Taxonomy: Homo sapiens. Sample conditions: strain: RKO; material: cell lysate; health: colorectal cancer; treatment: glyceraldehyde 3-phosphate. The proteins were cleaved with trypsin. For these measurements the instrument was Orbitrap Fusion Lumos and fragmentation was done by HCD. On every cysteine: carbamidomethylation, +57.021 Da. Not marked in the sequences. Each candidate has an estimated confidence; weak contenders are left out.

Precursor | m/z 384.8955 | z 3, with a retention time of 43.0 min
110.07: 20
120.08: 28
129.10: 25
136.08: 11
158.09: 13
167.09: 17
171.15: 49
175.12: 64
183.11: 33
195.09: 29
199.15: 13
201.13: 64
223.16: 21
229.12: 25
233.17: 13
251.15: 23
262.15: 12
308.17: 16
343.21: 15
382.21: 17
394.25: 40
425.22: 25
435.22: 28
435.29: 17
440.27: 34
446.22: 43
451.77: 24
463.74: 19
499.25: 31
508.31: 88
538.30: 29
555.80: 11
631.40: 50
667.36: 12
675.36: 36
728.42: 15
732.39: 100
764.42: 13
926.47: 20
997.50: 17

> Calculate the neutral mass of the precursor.
(m/z − 1.00728) × 3 = 1151.665 Da.

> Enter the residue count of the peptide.
Number of residues: 9.

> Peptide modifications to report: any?
No, none.

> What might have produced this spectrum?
{"HLDRPVFLR": "very high, 99%"}

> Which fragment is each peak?
y8^2 508.31, y1 175.12, y5 631.40, y6^2 394.25, F immonium 120.08, y7^2 451.77, b2 251.15, a2 223.16, H immonium 110.07, y1-NH3 158.09

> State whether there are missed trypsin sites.
Count: 0.